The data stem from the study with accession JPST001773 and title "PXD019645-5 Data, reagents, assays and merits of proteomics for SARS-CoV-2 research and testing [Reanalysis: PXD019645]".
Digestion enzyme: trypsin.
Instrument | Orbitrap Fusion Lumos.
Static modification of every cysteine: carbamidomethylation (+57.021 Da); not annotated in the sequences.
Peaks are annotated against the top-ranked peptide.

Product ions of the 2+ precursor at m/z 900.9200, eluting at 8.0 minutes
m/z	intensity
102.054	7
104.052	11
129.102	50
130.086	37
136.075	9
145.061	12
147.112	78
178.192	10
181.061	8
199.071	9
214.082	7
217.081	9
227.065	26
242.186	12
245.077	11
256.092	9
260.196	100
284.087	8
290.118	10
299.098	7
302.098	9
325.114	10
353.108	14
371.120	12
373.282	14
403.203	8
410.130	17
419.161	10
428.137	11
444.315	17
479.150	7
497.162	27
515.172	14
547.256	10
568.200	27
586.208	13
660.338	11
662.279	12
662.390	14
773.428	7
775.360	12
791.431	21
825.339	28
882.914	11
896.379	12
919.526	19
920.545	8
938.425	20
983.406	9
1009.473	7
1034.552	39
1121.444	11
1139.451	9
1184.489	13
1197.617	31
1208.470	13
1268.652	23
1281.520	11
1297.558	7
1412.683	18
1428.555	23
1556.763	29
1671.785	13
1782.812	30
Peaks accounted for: y1 (147.112), y2 (260.196), y3 (373.282), y4 (444.315), y6 (662.390), y7 (791.431), y8 (919.526), y9 (1034.552), y10 (1197.617), y11 (1268.652), y15 (1556.763), y16 (1671.785), b2 (245.077), b3 (302.098), b11 (1139.451), b14 (1428.555), y1-H2O (129.102), y1-NH3 (130.086), y2-H2O (242.186), y7-H2O (773.428), b2-H2O (227.065), b3-H2O (284.087), b4-H2O (371.120), b5-H2O (428.137), b6-H2O (515.172), b7-H2O (586.208), b11-H2O (1121.444), b12-H2O (1208.470), a1 (102.054), a2 (217.081), internal-GS (145.061), internal-SMA (290.118), internal-SMAI (403.203), internal-ESMA (419.161), immonium M (104.052), immonium Y (136.075)
Best match: EDGSGSAYDKESMAIIK
Chance of being right: 0.99
Mods: none; Formula: C75H121N19O30S; Monoisotopic mass: 1799.8247 Da; Precursor mass error: +0.4 ppm; Explained intensity: 66%; Bond coverage: 13 of 16; Precursor neutral mass: 1799.825 Da; Stretches of unproven order: S4-S6, S12-M13